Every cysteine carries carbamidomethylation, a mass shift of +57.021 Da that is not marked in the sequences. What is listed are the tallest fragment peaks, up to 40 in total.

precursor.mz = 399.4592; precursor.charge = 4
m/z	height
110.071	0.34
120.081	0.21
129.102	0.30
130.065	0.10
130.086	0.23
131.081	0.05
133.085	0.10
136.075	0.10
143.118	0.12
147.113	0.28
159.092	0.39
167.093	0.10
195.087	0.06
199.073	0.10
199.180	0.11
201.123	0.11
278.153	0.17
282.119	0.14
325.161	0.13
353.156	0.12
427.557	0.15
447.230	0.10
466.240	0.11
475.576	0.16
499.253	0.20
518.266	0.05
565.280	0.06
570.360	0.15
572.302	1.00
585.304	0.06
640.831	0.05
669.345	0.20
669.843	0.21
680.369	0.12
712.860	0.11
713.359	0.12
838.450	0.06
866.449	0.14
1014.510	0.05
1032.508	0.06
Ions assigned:
147.113	y1 +K
278.153	y2 +M
565.280	y4 +TW
572.302	y9 2+
640.831	y10 2+ +H
427.557	y10 3+
669.345	y11 2+ +G
712.860	y12 2+ +S
475.576	y12 3+
499.253	y13 3+ +A
129.102	y1-H2O
130.086	y1-NH3
143.118	a2
167.093	int. GH-CO
195.087	int. GH
282.119	int. SGH
353.156	int. ASGH
466.240	int. PRPD
680.369	int. PRPDIT
110.071	immonium H
159.092	immonium W
669.843	y11 2+ isotope
713.359	y12 2+ isotope
Peptide call: VASGHPRPDITWMK 0.99
PTMs: none
Precursor error: -0.6 ppm
Share of listed intensity explained: 74%
From protein: Fibroblast growth factor receptor-like 1 (FGFRL1, Q8N441)
Protein's organism: Homo sapiens
Precursor neutral mass: 1593.808 Da
Order taken from the database: P6-I10, T11-W12

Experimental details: The biological material was derived from Homo sapiens. Ions fragmented via HCD.